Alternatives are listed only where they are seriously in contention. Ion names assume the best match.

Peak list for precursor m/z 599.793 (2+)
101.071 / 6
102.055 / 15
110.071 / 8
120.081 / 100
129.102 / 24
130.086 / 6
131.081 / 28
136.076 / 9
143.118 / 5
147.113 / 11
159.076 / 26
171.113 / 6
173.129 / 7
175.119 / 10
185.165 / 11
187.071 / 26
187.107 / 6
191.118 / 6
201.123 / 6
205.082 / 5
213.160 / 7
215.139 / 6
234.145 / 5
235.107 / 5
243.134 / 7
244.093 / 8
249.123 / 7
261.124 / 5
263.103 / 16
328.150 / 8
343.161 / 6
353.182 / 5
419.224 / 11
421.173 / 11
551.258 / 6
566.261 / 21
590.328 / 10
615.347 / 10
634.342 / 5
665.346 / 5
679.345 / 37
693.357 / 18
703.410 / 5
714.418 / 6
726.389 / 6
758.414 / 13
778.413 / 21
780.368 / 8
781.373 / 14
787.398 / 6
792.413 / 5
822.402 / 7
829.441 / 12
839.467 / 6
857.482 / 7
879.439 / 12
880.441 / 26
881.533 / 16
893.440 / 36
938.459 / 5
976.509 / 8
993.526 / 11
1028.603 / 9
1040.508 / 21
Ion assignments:
147.113,y1 +K
234.145,y2 +S
419.224,y4 +AN
566.261,y5 +M[Oxidation]
679.345,y6 +L
778.413,y7 +V
893.440,y8 +D
1040.508,y9 +F
159.076,b2 +SA
421.173,b4 +FD
129.102,y1-H2O
130.086,y1-NH3
615.347,y6-CH4SO
714.418,y7-CH4SO
829.441,y8-CH4SO
976.509,y9-CH4SO
787.398,b8-CH4SO
131.081,a2
185.165,VL-CO internal
213.160,VL internal
235.107,FD-CO internal
263.103,FD internal
120.081,Imm-F
Matches:
1. SAFDVLM[Oxidation]ANSK 99%
Chemical formula: C51H83N13O18S
Calculated mass: 1197.5700 Da
Matched intensity: 55%
Observed mass: 1197.571 Da
Stretches of unproven order: S1-A2, A8-N9

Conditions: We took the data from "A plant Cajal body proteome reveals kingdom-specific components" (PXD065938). Sample origin: Nicotiana benthamiana. Experimental condition: material: leaf nuclear fractions and isolated Cajal bodies; extract: fluorescence-activated sorted nuclei and particles, crosslink reversed; method: label-free, Orbitrap Exploris 480, top20 HCD; pooled peak list. The proteins had been digested by trypsin. The peak lists were processed by MaxQuant, which moves fragments of known charge to their 1+ m/z.